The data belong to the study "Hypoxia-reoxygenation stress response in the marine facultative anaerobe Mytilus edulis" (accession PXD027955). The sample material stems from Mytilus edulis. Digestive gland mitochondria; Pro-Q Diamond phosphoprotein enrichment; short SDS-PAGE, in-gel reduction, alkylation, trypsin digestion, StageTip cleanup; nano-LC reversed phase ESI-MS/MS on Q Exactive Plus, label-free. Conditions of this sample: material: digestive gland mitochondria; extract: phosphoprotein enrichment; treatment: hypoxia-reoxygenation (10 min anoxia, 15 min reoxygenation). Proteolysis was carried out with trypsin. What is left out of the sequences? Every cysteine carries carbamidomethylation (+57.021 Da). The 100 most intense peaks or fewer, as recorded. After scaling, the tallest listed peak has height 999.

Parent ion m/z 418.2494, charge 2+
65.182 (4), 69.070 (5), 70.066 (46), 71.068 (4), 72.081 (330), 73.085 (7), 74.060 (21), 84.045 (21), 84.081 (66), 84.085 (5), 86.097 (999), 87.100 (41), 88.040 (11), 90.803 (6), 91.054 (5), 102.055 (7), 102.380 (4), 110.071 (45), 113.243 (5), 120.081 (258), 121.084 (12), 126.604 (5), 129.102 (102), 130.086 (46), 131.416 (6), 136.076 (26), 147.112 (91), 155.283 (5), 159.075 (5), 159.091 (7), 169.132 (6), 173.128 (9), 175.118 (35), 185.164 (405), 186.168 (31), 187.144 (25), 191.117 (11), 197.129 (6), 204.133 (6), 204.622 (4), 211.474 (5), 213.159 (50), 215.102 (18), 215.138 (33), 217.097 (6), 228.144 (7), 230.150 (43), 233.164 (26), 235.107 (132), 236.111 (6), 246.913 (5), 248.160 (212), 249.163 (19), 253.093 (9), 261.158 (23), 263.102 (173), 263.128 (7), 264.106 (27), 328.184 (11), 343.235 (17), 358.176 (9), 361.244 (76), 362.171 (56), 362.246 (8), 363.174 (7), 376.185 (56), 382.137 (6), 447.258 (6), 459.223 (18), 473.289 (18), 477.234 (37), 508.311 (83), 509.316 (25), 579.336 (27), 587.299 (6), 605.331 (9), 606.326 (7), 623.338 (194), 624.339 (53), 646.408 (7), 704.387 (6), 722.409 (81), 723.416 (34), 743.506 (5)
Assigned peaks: 72.081 [immonium V], 73.085 [immonium V 13C], 74.060 [immonium T], 84.081 [immonium K-NH3], 86.097 [immonium L/I], 87.100 [immonium L/I 13C], 88.040 [immonium D], 120.081 [immonium F], 121.084 [immonium F 13C], 129.102 [y(1)-H2O], 130.086 [y(1)-NH3], 147.112 [y(1)], 185.164 [a(2)], 186.168 [a(2) 13C], 187.144 [LT-CO internal], 197.129 [LT-H2O internal], 213.159 [b(2)], 215.102 [VD internal], 215.138 [LT internal], 230.150 [y(2)-H2O], 233.164 [FL-CO internal], 235.107 [DF-CO internal], 236.111 [DF-CO internal 13C], 248.160 [y(2)], 249.163 [y(2) 13C], 261.158 [FL internal], 263.102 [DF internal], 264.106 [DF internal 13C], 328.184 [b(3)], 343.235 [y(3)-H2O], 361.244 [y(3)], 362.171 [VDF internal], 362.246 [y(3) 13C], 363.174 [VDF internal 13C], 376.185 [DFL internal], 477.234 [DFLT internal], 508.311 [y(4)], 509.316 [y(4) 13C], 605.331 [y(5)-H2O], 623.338 [y(5)], 624.339 [y(5) 13C], 722.409 [y(6)], 723.416 [y(6) 13C]
Best hit: LVDFLTK
Confidence: 0.99
Modified residues: none | Error: -1.0 ppm | Matched intensity: 90% | Bonds covered: 6 of 6 | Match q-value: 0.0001 | Neutral mass: 834.484 Da